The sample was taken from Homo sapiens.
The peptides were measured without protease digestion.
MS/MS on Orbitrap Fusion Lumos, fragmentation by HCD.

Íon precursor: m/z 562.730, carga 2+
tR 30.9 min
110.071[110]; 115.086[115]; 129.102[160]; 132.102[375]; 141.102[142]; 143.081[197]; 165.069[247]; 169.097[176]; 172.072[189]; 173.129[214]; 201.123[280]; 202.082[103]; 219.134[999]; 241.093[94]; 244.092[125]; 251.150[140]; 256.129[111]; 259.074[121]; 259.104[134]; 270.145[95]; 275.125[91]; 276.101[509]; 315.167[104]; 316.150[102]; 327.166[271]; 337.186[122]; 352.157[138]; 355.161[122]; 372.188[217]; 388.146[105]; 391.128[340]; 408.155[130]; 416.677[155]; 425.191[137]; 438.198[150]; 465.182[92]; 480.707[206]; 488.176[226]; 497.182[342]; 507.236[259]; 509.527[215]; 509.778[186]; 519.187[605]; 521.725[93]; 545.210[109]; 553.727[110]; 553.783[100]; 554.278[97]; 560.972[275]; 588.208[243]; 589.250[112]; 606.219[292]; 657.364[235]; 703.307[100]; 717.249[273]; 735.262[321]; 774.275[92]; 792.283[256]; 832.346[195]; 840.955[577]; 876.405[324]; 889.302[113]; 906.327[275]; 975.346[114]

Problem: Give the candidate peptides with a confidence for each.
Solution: M(+15.99)QDQSEGNSL
Match probability: 99%
Other candidates: -

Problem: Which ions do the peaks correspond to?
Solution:
y1 132.10
int(GN) 172.07
y2-H2O 201.12
int(NS) 202.08
y2 219.13
int(GNS-H2O) 241.09
int(QD) 244.09
b2-NH3 259.07
int(GNS) 259.10
b2 276.10
y3-H2O 315.17
y3-NH3 316.15
y4-H2O 372.19
int(SEGN) 388.15
b3 391.13
b4 519.19
p-H2O 2+ 553.73
b5-H2O 588.21
y6-NH3 589.25
b5 606.22
b6-H2O 717.25
b6 735.26
b7-H2O 774.28
b7 792.28
b8-NH3 889.30
b8 906.33
b9-H2O 975.35

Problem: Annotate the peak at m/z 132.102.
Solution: Ion y1 is the peak at m/z 132.102: the last residue (L), charge 1+.

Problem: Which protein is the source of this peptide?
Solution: Golgin subfamily A member 5 (GOLGA5, Q8TBA6), residues 333 to 342.